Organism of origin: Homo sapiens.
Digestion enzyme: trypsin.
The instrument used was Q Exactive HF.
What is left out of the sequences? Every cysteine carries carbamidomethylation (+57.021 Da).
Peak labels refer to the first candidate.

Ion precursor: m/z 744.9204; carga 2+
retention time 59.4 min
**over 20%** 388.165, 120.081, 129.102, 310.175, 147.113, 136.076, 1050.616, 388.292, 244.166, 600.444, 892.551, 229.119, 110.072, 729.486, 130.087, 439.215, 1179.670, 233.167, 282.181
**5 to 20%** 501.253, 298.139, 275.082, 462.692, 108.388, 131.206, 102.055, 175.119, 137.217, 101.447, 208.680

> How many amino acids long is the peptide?
13 residues long.

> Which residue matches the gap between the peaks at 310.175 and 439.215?
The peaks are 129.040 apart, matching glutamate (E) with residue mass 129.043.

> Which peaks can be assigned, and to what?
147.113 → y1
388.292 → y3
600.444 → y5
729.486 → y6
892.551 → y7
1050.616 → y9
1179.670 → y10
310.175 → b3
439.215 → b4
129.102 → y1-H2O
130.087 → y1-NH3
282.181 → a3
229.119 → internal VE
102.055 → Imm-E
136.076 → Imm-Y

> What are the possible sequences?
[Gln->pyro-Glu]-QVVESAYEVIKLK, 99%

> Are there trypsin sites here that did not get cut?
1; cleavage was missed after K11.

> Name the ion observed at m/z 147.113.
m/z 147.113: y1, the last residue (K), charge 1+.

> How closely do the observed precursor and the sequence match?
The expected m/z is 744.9190, making the error +1.8 ppm.

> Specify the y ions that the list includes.
y1, y3, y5, y6, y7, y9 and y10.